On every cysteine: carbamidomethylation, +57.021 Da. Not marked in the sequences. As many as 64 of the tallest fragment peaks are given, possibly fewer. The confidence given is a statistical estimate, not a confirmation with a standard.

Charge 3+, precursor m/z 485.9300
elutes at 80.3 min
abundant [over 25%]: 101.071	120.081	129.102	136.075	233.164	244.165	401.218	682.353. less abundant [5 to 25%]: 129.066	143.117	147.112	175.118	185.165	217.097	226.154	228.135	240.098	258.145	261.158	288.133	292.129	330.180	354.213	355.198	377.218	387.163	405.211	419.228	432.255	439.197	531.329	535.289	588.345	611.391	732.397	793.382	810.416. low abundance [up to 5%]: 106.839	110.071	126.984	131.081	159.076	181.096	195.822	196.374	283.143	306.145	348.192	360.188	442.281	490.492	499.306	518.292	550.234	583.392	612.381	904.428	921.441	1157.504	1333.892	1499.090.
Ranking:
- IFSAVQQFYQPK (prob. 0.90)
PTMs: none; Molecular formula: C70H102N16O18; Error: +8.5 ppm; Source protein: Fanconi anemia group I protein (FANCI, Q9NVI1); Protein positions: 915-926; Residues whose order the peaks leave open: I1-F2, Y9-Q10
Annotation:
101.07,Q immonium
120.08,F immonium
129.10,y1-H2O+
131.08,int SA-CO
136.08,Y immonium
147.11,y1+
159.08,int SA
226.15,y2-H2O+
228.14,int VQ
233.16,a2+
244.17,y2+
258.15,int SAV
261.16,b2+
288.13,int FSA-H2O
292.13,int YQ
306.15,int FSA
330.18,b3-H2O+
348.19,b3+
354.21,y3-H2O+
355.20,y3-NH3+
401.22,b4-H2O+
405.21,int FSAV
419.23,b4+
439.20,int QFY
518.29,b5+
535.29,y4+
682.35,y5+
793.38,y6-NH3+
810.42,y6+
921.44,y7-NH3+

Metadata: The sample was sourced from Homo sapiens. Recorded for this sample: material: cultured cells; fraction: HILIC fraction 11. Cleavage enzyme: trypsin. Fragmented using HCD.